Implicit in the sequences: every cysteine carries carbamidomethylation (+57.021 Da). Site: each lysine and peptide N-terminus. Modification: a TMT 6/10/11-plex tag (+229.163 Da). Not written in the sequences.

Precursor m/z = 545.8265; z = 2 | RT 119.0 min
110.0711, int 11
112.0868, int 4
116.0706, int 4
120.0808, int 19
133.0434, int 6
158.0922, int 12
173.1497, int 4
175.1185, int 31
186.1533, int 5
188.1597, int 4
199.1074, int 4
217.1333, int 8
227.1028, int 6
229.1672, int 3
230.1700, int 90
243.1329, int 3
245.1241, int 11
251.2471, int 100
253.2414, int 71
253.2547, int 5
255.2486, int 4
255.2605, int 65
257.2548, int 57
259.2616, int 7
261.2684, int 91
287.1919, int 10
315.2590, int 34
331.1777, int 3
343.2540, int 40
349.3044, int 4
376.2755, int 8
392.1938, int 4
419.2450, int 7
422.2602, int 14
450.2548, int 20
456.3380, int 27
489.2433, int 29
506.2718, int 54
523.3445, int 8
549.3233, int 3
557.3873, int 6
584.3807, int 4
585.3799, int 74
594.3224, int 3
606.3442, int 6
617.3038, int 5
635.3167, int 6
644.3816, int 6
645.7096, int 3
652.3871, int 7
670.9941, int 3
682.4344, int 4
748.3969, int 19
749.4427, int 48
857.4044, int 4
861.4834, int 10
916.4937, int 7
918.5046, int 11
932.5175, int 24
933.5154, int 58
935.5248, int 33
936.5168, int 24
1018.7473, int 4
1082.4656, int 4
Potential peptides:
- IIEPFSR (high)
Molecular formula: C48[13C]4H84N11[15N]O13
Matched intensity: 37%
Stretches of unproven order: F5-S6
Matched peaks: 112.09 -> imm(R-NH3); 120.08 -> imm(F); 158.09 -> y1-NH3; 175.12 -> y1; 230.17 -> whole tag; 245.12 -> y2-NH3; 315.26 -> a1; 343.25 -> b1; 392.19 -> y3-NH3; 456.34 -> b2; 489.24 -> y4-NH3; 506.27 -> y4; 557.39 -> a3; 585.38 -> b3; 617.30 -> y5-H2O; 635.32 -> y5; 682.43 -> b4; 748.40 -> y6

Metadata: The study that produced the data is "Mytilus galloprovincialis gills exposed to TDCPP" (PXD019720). The sample was prepared from Mytilus galloprovincialis. Sample details: run type: fraction series; material: gills; mixed conditions: control, solvent control (acetone) and TDCPP 10 µg/L at 7 and 28 days; extract: high pH reversed-phase peptide fraction; fraction: fraction 6. Digestion enzyme: trypsin. Instrument for these spectra: LTQ Orbitrap Elite.